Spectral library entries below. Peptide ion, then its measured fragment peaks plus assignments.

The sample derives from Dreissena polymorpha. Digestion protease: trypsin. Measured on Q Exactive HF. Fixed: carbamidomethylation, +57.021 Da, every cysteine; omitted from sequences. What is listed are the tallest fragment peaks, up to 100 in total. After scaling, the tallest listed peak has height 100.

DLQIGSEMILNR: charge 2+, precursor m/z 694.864
mz:101.07 ab:54 <Imm-Q>
mz:102.06 ab:4 <Imm-E>
mz:104.05 ab:7 <Imm-M>
mz:106.05 ab:7
mz:110.07 ab:9
mz:112.09 ab:2 <Imm-R-NH3>
mz:120.08 ab:23
mz:129.07 ab:5
mz:129.10 ab:20
mz:130.09 ab:4
mz:136.08 ab:17
mz:141.10 ab:2
mz:143.08 ab:4
mz:143.12 ab:2 <IG-CO internal>
mz:147.11 ab:6
mz:158.09 ab:2 <y1-NH3>
mz:159.08 ab:8
mz:159.09 ab:5
mz:159.11 ab:8
mz:171.11 ab:3 <IG internal>
mz:173.13 ab:5
mz:175.12 ab:20 <y1>
mz:183.11 ab:8
mz:185.16 ab:2
mz:187.07 ab:10
mz:187.11 ab:3
mz:187.14 ab:4
mz:196.14 ab:5
mz:197.13 ab:8
mz:199.07 ab:3
mz:199.18 ab:2
mz:201.12 ab:73 <a2>
mz:204.10 ab:2
mz:204.13 ab:8
mz:205.10 ab:3
mz:213.16 ab:3
mz:213.74 ab:4
mz:214.15 ab:10 <LQ-CO internal>
mz:215.14 ab:2
mz:225.12 ab:4
mz:226.15 ab:2
mz:228.13 ab:4 <LN internal>
mz:229.12 ab:37 <b2>
mz:240.10 ab:4
mz:242.15 ab:7 <LQ internal>
mz:246.15 ab:12
mz:247.12 ab:2
mz:249.16 ab:4
mz:257.12 ab:5
mz:258.15 ab:4 <IGS internal>
mz:272.13 ab:5 <y2-NH3>
mz:286.14 ab:2
mz:289.16 ab:9 <y2>
mz:315.13 ab:4
mz:319.16 ab:3
mz:326.24 ab:2
mz:339.16 ab:6 <b3-H2O>
mz:357.18 ab:32 <b3>
mz:369.18 ab:3
mz:373.22 ab:2
mz:385.22 ab:4 <y3-NH3>
mz:402.25 ab:15 <y3>
mz:405.15 ab:3 <GSEM internal>
mz:406.19 ab:8
mz:443.19 ab:4
mz:480.21 ab:2
mz:498.22 ab:2
mz:515.33 ab:8 <y4>
mz:518.23 ab:2
mz:519.27 ab:5
mz:571.80 ab:11 <y10-H2O++>
mz:617.34 ab:3
mz:618.34 ab:5
mz:632.37 ab:4
mz:633.37 ab:4
mz:646.37 ab:18 <y5>
mz:719.39 ab:2
mz:721.39 ab:3
mz:746.44 ab:5
mz:775.41 ab:10 <y6>
mz:845.51 ab:5
mz:846.53 ab:6
mz:862.44 ab:16 <y7>
mz:901.46 ab:5 <y8-H2O>
mz:902.44 ab:6 <y8-NH3>
mz:905.45 ab:4
mz:906.45 ab:6
mz:907.46 ab:7
mz:919.47 ab:100 <y8>
mz:921.46 ab:3
mz:945.58 ab:4
mz:1015.53 ab:4 <y9-NH3>
mz:1032.55 ab:50 <y9>
mz:1053.52 ab:5
mz:1054.53 ab:8
mz:1056.56 ab:2
mz:1143.59 ab:5 <y10-NH3>
mz:1160.62 ab:7 <y10>
mz:1187.57 ab:3
mz:1274.60 ab:4
Est. probability: 0.99

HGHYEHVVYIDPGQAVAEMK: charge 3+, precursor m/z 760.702
mz:171.15 ab:2
mz:175.12 ab:6
mz:183.15 ab:2
mz:195.09 ab:17 <b2>
mz:235.14 ab:3 <VY-CO internal>
mz:242.15 ab:2
mz:249.16 ab:3 <YI-CO internal>
mz:263.14 ab:2 <VY internal>
mz:277.16 ab:2 <YI internal>
mz:278.15 ab:13 <y2>
mz:283.14 ab:18 <PGQ internal>
mz:288.20 ab:13
mz:300.16 ab:3 <VAE internal>
mz:314.14 ab:7 <b3-H2O>
mz:320.14 ab:2
mz:354.18 ab:14 <PGQA internal>
mz:358.16 ab:2
mz:367.16 ab:37
mz:372.15 ab:3 <b6-H2O++>
mz:381.16 ab:100 <b6++>
mz:389.19 ab:2 <y3-H2O>
mz:392.18 ab:3 <YID internal>
mz:416.70 ab:26
mz:425.26 ab:2
mz:430.17 ab:3 <HYE internal>
mz:430.69 ab:52 <b7++>
mz:453.25 ab:9 <PGQAV internal>
mz:465.74 ab:6 <y9++>
mz:466.23 ab:13
mz:469.20 ab:3
mz:478.23 ab:14 <y4>
mz:480.23 ab:36 <b8++>
mz:495.21 ab:3 <b4>
mz:547.76 ab:3
mz:561.76 ab:12 <b9++>
mz:568.28 ab:3
mz:577.30 ab:8 <y5>
mz:624.25 ab:20 <b5>
mz:639.31 ab:3
mz:648.33 ab:9 <y6>
mz:653.33 ab:7
mz:666.31 ab:3
mz:675.82 ab:3 <b11++>
mz:676.31 ab:2
mz:723.32 ab:4
mz:733.32 ab:4
mz:762.31 ab:11
mz:768.35 ab:3
mz:784.37 ab:3
mz:822.38 ab:2
mz:832.38 ab:4 <a7>
mz:833.41 ab:10 <y8>
mz:834.43 ab:3
mz:844.42 ab:2
mz:860.37 ab:12 <b7>
mz:861.39 ab:6
mz:912.46 ab:2 <y9-H2O>
mz:930.47 ab:61 <y9>
mz:932.46 ab:6
mz:959.44 ab:11 <b8>
mz:960.46 ab:4
mz:1045.50 ab:10 <y10>
mz:1047.49 ab:2
mz:1122.53 ab:3 <b9>
mz:1123.51 ab:2
mz:1158.58 ab:3 <y11>
mz:1321.65 ab:7 <y12>
mz:1350.63 ab:4 <b11>
mz:1351.62 ab:6
mz:1420.70 ab:3 <y13>
Est. probability: 0.99

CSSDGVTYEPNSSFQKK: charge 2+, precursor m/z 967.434
mz:133.04 ab:5 <a1>
mz:138.05 ab:33
mz:144.07 ab:3
mz:157.06 ab:8
mz:168.07 ab:16
mz:186.08 ab:7
mz:204.09 ab:29
mz:214.31 ab:15
mz:220.08 ab:17 <a2>
mz:248.07 ab:23 <b2>
mz:275.21 ab:5 <y2>
mz:302.12 ab:6
mz:313.15 ab:4
mz:317.09 ab:7 <b3-H2O>
mz:335.10 ab:7 <b3>
mz:403.26 ab:5 <y3>
mz:410.17 ab:6
mz:432.12 ab:6 <b4-H2O>
mz:450.12 ab:13 <b4>
mz:550.34 ab:6 <y4>
mz:578.22 ab:7 <a6>
mz:606.22 ab:4 <b6>
mz:637.37 ab:7 <y5>
mz:661.29 ab:14 <PNSSFQ internal>
mz:724.40 ab:4 <y6>
mz:789.38 ab:16
mz:838.44 ab:5 <y7>
mz:918.47 ab:5 <y8-NH3>
mz:935.49 ab:100 <y8>
mz:1064.53 ab:29 <y9>
mz:1227.60 ab:30 <y10>
mz:1311.61 ab:4 <y11-NH3>
mz:1328.65 ab:59 <y11>
mz:1330.63 ab:4
mz:1484.73 ab:12 <y13>
mz:1485.70 ab:6
Est. probability: 0.99

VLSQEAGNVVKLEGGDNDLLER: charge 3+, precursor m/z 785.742
mz:175.12 ab:52 <y1>
mz:185.09 ab:17
mz:185.16 ab:96 <a2>
mz:200.14 ab:18
mz:201.12 ab:17 <LS internal>
mz:213.09 ab:12
mz:213.16 ab:55 <b2>
mz:214.36 ab:33
mz:214.38 ab:15
mz:215.14 ab:14
mz:216.10 ab:48 <SQ internal>
mz:226.08 ab:13
mz:228.13 ab:19
mz:243.11 ab:13 <AGN internal>
mz:246.13 ab:16
mz:258.14 ab:21
mz:274.12 ab:14
mz:310.88 ab:13
mz:327.13 ab:25 <SQE-H2O internal>
mz:342.18 ab:46 <AGNV internal>
mz:345.14 ab:25 <SQE internal>
mz:359.20 ab:14
mz:417.25 ab:14 <y3>
mz:456.24 ab:14 <NDLL internal>
mz:530.33 ab:17 <y4>
mz:553.29 ab:14
mz:557.34 ab:16
mz:759.39 ab:43 <y6>
mz:899.96 ab:21 <y17++>
mz:964.47 ab:15
mz:965.00 ab:14
mz:988.47 ab:100 <y9>
mz:1072.03 ab:22 <y20++>
mz:1072.53 ab:48 <y20++ iso1>
mz:1079.52 ab:14
mz:1117.51 ab:85 <y10>
mz:1230.59 ab:70 <y11>
mz:1358.68 ab:45 <y12>
mz:1359.71 ab:23
mz:1457.74 ab:18 <y13>
Est. probability: 0.99

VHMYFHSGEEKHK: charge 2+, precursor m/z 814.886
mz:129.10 ab:14 <y1-H2O>
mz:156.08 ab:15
mz:166.06 ab:32
mz:209.14 ab:17 <a2>
mz:214.13 ab:17
mz:220.11 ab:38
mz:231.12 ab:14
mz:237.13 ab:100 <b2>
mz:266.16 ab:19 <y2-H2O>
mz:269.11 ab:13 <HM internal>
mz:284.17 ab:29 <y2>
mz:295.11 ab:4 <MY internal>
mz:368.18 ab:68 <b3>
mz:414.16 ab:5
mz:432.17 ab:5 <HMY internal>
mz:531.24 ab:6 <b4>
mz:579.24 ab:4 <HMYF internal>
mz:650.30 ab:12
mz:668.30 ab:11
mz:678.31 ab:5 <b5>
mz:691.33 ab:4
mz:765.35 ab:7 <y12++>
mz:787.35 ab:7
mz:934.43 ab:6 <y8-NH3>
mz:951.46 ab:16 <y8>
mz:952.48 ab:12
mz:1097.47 ab:17
mz:1098.51 ab:21
mz:1099.54 ab:11
mz:1217.51 ab:4 <b10>
mz:1228.52 ab:7
mz:1261.58 ab:23 <y10>
mz:1345.61 ab:5 <b11>
mz:1346.60 ab:5 <b11 iso1>
mz:1392.63 ab:16 <y11>
Est. probability: 0.99